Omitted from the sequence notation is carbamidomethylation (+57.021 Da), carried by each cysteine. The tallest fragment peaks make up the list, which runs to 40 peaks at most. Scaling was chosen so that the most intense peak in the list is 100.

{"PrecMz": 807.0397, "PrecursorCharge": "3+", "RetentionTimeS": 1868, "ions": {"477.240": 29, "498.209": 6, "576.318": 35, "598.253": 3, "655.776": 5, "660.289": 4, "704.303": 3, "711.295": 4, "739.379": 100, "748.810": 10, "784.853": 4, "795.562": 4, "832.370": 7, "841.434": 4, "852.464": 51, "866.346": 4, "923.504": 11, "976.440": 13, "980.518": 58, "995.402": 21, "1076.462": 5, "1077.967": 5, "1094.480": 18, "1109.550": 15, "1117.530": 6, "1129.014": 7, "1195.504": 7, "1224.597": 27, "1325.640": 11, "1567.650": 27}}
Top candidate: ATEDKSAEM(+31.99)VTDEGAIYVTSNR (0.85)
Molecular formula: C98H159N27O42S; Error: +4.8 ppm; Matched intensity: 89%; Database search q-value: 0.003; Observed mass: 2418.097 Da
Ion assignments: 477.240 y4, 498.209 b9++, 576.318 y5, 598.253 b11++, 655.776 b12++, 711.295 b13-H2O++, 739.379 y6, 748.810 b14++, 832.370 b8, 852.464 y7, 923.504 y8, 980.518 y9, 995.402 b9, 1076.462 b10-H2O, 1094.480 b10, 1109.550 y10, 1195.504 b11, 1224.597 y11, 1325.640 y12, 1567.650 b15

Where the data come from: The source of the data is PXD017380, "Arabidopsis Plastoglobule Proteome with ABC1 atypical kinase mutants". Species sampled: Arabidopsis thaliana. Recorded for this sample: strain: Col-0; time: 2.5 weeks growth; medium: soil, 16 hour photoperiod. Digestion of the proteins employed trypsin. Instrument for these spectra: Q Exactive.